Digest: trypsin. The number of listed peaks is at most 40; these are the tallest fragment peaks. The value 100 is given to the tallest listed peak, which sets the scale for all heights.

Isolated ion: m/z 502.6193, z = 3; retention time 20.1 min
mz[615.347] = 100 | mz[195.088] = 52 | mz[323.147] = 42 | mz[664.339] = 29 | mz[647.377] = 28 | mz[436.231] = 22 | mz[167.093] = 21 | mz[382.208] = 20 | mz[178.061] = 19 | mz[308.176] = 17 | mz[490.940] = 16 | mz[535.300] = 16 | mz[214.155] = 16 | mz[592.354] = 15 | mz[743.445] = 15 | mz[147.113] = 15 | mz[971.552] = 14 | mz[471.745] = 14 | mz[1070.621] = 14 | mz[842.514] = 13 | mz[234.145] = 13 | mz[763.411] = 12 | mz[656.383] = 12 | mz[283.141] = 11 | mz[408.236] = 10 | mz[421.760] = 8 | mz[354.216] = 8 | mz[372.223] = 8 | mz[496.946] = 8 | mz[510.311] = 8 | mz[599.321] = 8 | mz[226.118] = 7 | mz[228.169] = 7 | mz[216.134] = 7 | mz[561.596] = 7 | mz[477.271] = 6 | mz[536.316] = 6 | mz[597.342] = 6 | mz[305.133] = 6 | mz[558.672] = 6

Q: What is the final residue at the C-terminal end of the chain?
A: K, lysine.

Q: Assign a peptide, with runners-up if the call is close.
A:
  GHQIVEVKPQGVSK: firm, 99%

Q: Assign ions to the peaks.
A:
y1 147.113
y2 234.145
y6 615.347
y6++ 308.176
y7 743.445
y7++ 372.223
y8 842.514
y8++ 421.760
y9 971.552
y10 1070.621
y11++ 592.354
y12++ 656.383
b2 195.088
b3 323.147
b4 436.231
b5 535.300
b6 664.339
b7 763.411
b7++ 382.208
y2-H2O 216.134
y6-H2O 597.342
y9-H2O++ 477.271
y12-H2O++ 647.377
b3-H2O 305.133
a2 167.093
a4 408.236
parent-NH3+++ 496.946
int PQ 226.118
int VK 228.169
int PQG 283.141
int KPQ 354.216

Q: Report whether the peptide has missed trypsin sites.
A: Zero.

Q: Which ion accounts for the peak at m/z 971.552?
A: That's y9 at m/z 971.552, in other words the last 9 residues (EVKPQGVSK), charge 1+.

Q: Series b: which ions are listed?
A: b2, b3, b4, b5, b6 and b7.

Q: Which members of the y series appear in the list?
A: y1, y2, y6, y7, y8, y9, y10, y11 and y12.